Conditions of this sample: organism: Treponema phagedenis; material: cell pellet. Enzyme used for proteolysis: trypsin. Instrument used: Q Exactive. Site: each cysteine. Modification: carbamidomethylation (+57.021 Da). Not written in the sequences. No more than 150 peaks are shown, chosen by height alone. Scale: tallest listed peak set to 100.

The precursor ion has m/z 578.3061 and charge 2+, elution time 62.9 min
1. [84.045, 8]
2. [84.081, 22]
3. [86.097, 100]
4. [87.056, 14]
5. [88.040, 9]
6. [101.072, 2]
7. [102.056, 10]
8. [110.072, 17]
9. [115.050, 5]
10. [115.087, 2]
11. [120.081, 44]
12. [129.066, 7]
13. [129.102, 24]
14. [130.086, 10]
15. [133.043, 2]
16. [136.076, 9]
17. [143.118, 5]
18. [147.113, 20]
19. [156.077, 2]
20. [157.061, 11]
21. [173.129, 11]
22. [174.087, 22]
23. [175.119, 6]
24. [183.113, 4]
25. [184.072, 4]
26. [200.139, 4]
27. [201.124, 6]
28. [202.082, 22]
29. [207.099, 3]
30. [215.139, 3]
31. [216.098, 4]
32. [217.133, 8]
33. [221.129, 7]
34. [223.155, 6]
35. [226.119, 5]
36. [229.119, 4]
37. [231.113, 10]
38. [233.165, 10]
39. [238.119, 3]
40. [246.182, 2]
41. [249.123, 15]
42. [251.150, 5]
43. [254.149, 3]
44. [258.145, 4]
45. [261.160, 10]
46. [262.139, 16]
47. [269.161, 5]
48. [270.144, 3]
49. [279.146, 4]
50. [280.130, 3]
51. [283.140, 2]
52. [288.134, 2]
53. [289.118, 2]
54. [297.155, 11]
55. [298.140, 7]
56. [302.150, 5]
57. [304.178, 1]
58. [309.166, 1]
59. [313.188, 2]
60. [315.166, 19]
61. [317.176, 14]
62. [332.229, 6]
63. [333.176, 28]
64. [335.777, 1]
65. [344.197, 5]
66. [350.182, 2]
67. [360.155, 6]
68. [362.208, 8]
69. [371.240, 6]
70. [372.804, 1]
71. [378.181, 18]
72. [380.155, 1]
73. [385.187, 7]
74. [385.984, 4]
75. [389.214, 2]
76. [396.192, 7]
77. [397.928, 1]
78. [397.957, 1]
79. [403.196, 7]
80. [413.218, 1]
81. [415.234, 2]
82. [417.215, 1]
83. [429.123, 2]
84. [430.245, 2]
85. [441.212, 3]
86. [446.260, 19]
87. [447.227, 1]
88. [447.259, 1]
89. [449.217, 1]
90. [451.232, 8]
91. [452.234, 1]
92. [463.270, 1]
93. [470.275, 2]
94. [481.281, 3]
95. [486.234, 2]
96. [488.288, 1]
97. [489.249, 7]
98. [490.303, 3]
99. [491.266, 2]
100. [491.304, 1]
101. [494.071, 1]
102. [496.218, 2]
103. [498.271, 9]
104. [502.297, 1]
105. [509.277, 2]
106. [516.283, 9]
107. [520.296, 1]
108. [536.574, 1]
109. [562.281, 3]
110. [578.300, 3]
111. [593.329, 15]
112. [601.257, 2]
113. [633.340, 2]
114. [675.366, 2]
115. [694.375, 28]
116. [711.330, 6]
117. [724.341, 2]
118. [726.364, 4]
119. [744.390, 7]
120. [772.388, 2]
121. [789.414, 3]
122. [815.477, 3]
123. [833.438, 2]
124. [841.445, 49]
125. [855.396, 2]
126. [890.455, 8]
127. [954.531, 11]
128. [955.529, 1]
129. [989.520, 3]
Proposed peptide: NSLFTFIADK
Posterior probability: 99%
PTMs: none | Theoretical neutral mass: 1154.5972 Da | Mass error: +0.4 ppm | Bond coverage: 8 of 9 | From protein: Tetratricopeptide repeat protein (FUT82_13950, A0A0B7GUY7) | Measured neutral mass: 1154.598 Da
Annotated peaks:
147.113 y1
262.139 y2
333.176 y3
446.260 y4
593.329 y5
694.375 y6
841.445 y7
954.531 y8
202.082 b2
315.166 b3
129.102 y1-H2O
130.086 y1-NH3
184.072 b2-H2O
297.155 b3-H2O
298.140 b3-NH3
87.056 a1
174.087 a2
173.129 SL-CO internal
183.113 SL-H2O internal
201.124 SL internal
221.129 FT-CO internal
231.113 FT-H2O internal
233.165 LF-CO internal
249.123 FT internal
261.160 LF internal
344.197 LFT-H2O internal
362.208 LFT internal
378.181 FTF-H2O internal
396.192 FTF internal
447.227 FIAD internal
509.277 LFTF internal
84.081 Imm-K-NH3
86.097 Imm-L/I
88.040 Imm-D
120.081 Imm-F
955.529 y8 M+1